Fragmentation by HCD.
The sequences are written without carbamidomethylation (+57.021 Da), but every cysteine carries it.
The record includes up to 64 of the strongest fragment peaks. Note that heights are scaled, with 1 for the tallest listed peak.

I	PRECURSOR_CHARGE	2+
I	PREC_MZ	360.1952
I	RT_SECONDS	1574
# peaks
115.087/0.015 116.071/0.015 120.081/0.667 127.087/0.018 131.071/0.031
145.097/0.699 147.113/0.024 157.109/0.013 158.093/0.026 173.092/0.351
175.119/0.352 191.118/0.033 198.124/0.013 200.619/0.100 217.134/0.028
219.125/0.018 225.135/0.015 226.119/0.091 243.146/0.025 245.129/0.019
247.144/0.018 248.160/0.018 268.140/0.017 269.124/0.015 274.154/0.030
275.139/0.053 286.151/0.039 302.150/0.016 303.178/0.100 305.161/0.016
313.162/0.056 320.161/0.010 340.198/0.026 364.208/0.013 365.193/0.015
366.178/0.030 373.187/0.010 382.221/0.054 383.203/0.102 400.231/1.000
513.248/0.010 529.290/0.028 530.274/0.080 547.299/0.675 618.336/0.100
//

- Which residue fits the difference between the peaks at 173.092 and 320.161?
  Taking the difference yields 147.069, in agreement with phenylalanine (F), residue mass 147.068.

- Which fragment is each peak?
  y1 (175.12) | y2 (303.18) | y3 (400.23) | y4 (547.30) | y4^2 (274.15) | y5 (618.34) | b2 (173.09) | b3 (320.16) | y1-H2O (157.11) | y1-NH3 (158.09) | y2-NH3 (286.15) | y3-H2O (382.22) | y3-NH3 (383.20) | y4-H2O (529.29) | y4-NH3 (530.27) | b3-H2O (302.15) | a2 (145.10) | int(PQ-CO) (198.12) | int(FP-CO) (217.13) | int(PQ) (226.12) | int(FP) (245.13) | int(FPQ) (373.19) | immonium F (120.08)

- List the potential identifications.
  TAFPQR
Estimated probability: 99%

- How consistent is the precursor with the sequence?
  Computed m/z 360.1954, giving -0.5 ppm error.

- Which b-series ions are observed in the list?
  b2 and b3.

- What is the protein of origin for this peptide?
  Coiled-coil domain-containing protein 117 (CCDC117, Q8IWD4), residues 244 to 249.

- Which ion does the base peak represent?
  The peak at m/z 400.231 is the ion y3, which here means the last 3 residues (PQR), charge 1+.